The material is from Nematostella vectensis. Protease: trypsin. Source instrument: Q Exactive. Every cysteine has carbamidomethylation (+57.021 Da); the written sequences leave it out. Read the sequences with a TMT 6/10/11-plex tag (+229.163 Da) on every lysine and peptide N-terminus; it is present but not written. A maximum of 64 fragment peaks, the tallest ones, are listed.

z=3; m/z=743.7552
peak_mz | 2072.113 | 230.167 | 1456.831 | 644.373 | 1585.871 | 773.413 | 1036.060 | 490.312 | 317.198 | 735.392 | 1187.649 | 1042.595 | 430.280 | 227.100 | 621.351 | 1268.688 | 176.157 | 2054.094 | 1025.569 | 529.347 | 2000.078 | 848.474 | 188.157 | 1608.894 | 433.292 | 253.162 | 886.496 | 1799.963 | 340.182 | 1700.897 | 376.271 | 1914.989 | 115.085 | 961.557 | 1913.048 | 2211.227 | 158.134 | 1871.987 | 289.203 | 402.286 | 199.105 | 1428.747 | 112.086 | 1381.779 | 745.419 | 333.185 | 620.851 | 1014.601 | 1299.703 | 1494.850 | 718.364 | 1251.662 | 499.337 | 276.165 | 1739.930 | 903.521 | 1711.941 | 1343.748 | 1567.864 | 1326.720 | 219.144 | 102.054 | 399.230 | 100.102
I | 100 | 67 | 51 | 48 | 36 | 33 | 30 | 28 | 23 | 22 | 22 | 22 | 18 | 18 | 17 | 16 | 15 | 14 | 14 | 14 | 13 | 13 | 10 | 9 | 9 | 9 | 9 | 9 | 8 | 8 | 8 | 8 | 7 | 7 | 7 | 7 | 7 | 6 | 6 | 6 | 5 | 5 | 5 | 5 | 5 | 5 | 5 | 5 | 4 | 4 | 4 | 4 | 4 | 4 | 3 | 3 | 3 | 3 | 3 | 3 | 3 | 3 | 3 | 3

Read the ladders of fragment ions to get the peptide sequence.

The neutral mass calculated from the precursor m/z 743.7552 and charge 3+ is 2228.244 Da.

Start at 19.018 (water plus a proton) and follow the y series from the C-terminus:
y1 376.271: +357.253 = K(+229.16)
y2 433.292: +57.021 = G
y3 490.312: +57.020 = G
y4 621.351: +131.039 = M
y5 735.392: +114.041 = N
y6 848.474: +113.082 = L/I
y7 961.557: +113.083 = L/I
y9 1187.649: +226.092 = a gap, perhaps E + P
y10 1343.748: +156.099 = R
y11 1456.831: +113.083 = L/I
y12 1585.871: +129.040 = E
y13 1700.897: +115.026 = D
y14 1799.963: +99.066 = V
y15 1913.048: +113.085 = L/I
Subtracting the last y ion from MH+: 316.20 = S with the terminal +229.16

From the N-terminus, the b series, with one proton (1.007) as its origin:
b1 317.198: +316.191 = S with the terminal +229.16
b2 430.280: +113.082 = L/I
b3 529.347: +99.067 = V
b4 644.373: +115.026 = D
b5 773.413: +129.040 = E
b6 886.496: +113.083 = L/I
b7 1042.595: +156.099 = R
b9 1268.688: +226.093 = a gap, perhaps E + P
b10 1381.779: +113.091 = L/I
b11 1494.850: +113.071 = L/I
b12 1608.894: +114.044 = N
b13 1739.930: +131.036 = M
Interval from the last b ion to the full peptide (MH+ less H2O): 471.31 = a gap, perhaps K(+229.16) + N

Sequence with mass gaps: SLVDELR(226.093 Da)LLNMGGK. Leu and Ile weigh the same, so both are written L.

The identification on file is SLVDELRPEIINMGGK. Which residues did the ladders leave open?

PE accounts for the 226.093 gap (calc. 226.095).
The whole peptide comes to 2228.260 Da, against 2228.244 measured.

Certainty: confident
What each peak is: 102.05 [imm. E]; 112.09 [imm. R-NH3]; 199.11 [internal PE-CO]; 227.10 [internal PE]; 230.17 [intact tag]; 289.20 [a1]; 317.20 [b1]; 340.18 [internal PEI]; 376.27 [y1]; 399.23 [internal ELR]; 402.29 [a2]; 430.28 [b2]; 433.29 [y2]; 490.31 [y3]; 529.35 [b3]; 621.35 [y4]; 644.37 [b4]; 718.36 [y5-NH3]; 735.39 [y5]; 745.42 [a5]; 773.41 [b5]; 848.47 [y6]; 886.50 [b6]; 961.56 [y7]; 1014.60 [a7]; 1025.57 [b7-NH3]; 1042.60 [b7]; 1187.65 [y9]; 1251.66 [b9-NH3]; 1268.69 [b9]; 1326.72 [y10-NH3]; 1343.75 [y10]; 1381.78 [b10]; 1456.83 [y11]; 1494.85 [b11]; 1567.86 [y12-H2O]; 1585.87 [y12]; 1608.89 [b12]; 1700.90 [y13]; 1711.94 [a13]; 1739.93 [b13]; 1799.96 [y14]; 1913.05 [y15]